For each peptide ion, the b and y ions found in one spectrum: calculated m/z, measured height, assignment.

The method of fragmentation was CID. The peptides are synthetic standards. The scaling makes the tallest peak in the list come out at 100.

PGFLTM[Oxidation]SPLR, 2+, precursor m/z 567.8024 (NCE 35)
175.12 3 y1
288.20 2 y2
302.15 50 b3
360.69 2 y6²⁺
385.26 14 y3
415.23 30 b4
417.23 2 y7²⁺
472.29 30 y4
490.77 6 y8²⁺
516.28 10 b5
519.28 3 y9²⁺
619.32 33 y5
663.32 7 b6
720.37 100 y6
750.35 4 b7
833.45 49 y7
960.49 6 b9
980.52 21 y8
1037.54 18 y9

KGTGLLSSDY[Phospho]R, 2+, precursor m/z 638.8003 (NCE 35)
285.68 1 b6²⁺
287.17 1 b3
329.20 1 b7²⁺
372.72 1 b8²⁺
418.15 100 y2
457.28 5 b5
533.18 2 y3
570.36 11 b6
574.75 2 y10²⁺
620.21 9 y4
657.39 2 b7
707.24 23 y5
820.32 16 y6
859.45 85 b9
933.41 4 y7
990.43 6 y8
1091.48 5 y9
1148.50 13 y10

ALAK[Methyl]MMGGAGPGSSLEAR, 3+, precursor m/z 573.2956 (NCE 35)
246.16 8 y2
375.20 9 y3
387.70 1 b8²⁺
408.71 100 y8²⁺
423.22 8 b9²⁺
437.22 55 y9²⁺
451.73 30 b10²⁺
472.74 4 y10²⁺
488.28 14 y4
500.26 6 b11²⁺
501.25 3 y11²⁺
529.32 17 b5
529.76 11 y12²⁺
615.80 12 b14²⁺
660.36 4 b6
662.35 10 y6
672.34 6 b15²⁺
717.38 3 b7
719.37 7 y7
736.87 10 b16²⁺
767.38 9 y16²⁺
772.38 4 b17²⁺
774.40 5 b8
816.42 23 y8
845.44 26 b9
873.44 6 y9
902.46 48 b10
1001.50 3 y11

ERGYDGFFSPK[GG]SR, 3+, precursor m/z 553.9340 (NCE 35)
262.15 6 y2
301.17 64 y4²⁺
344.69 46 y5²⁺
413.18 8 b7²⁺
418.22 28 y6²⁺
486.71 15 b8²⁺
491.76 3 y7²⁺
504.29 11 y3
506.24 2 b4
520.27 22 y8²⁺
530.23 34 b9²⁺
578.76 1 b10²⁺
601.34 100 y4
621.26 13 b5
678.28 11 b6
688.37 57 y5
699.83 3 b11²⁺
743.34 2 b12²⁺
825.35 45 b7
835.44 17 y6
972.42 18 b8
1059.45 8 b9

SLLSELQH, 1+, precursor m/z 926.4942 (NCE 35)
284.14 23 y2
314.21 17 b3
397.22 59 y3
401.24 6 b4
526.26 23 y4
530.28 54 b5
613.29 78 y5
643.37 100 b6
726.38 96 y6
771.42 84 b7
839.46 9 y7

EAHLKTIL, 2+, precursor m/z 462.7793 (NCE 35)
201.09 3 b2
245.19 7 y2
294.21 2 y5²⁺
338.15 11 b3
340.69 2 b6²⁺
346.23 3 y3
362.74 100 y6²⁺
397.23 45 b7²⁺
398.26 21 y7²⁺
451.23 8 b4
474.33 18 y4
579.32 8 b5
587.41 17 y5
680.37 6 b6
724.47 6 y6
793.46 13 b7

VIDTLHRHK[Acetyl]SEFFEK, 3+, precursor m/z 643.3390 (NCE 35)
213.16 2 b2
328.19 1 b3
418.24 1 b7²⁺
429.23 2 b4
486.77 2 b8²⁺
542.32 2 b5
547.27 4 y8²⁺
570.29 3 y4
571.83 4 b9²⁺
615.34 6 b10²⁺
625.32 20 y9²⁺
679.38 6 b6
693.85 25 y10²⁺
699.33 1 y5
750.39 7 y11²⁺
753.40 6 b12²⁺
786.37 6 y6
800.92 9 y12²⁺
826.93 11 b13²⁺
835.48 2 b7
858.43 100 y13²⁺
891.45 31 b14²⁺
914.97 9 y14²⁺
956.47 3 y7
1093.53 2 y8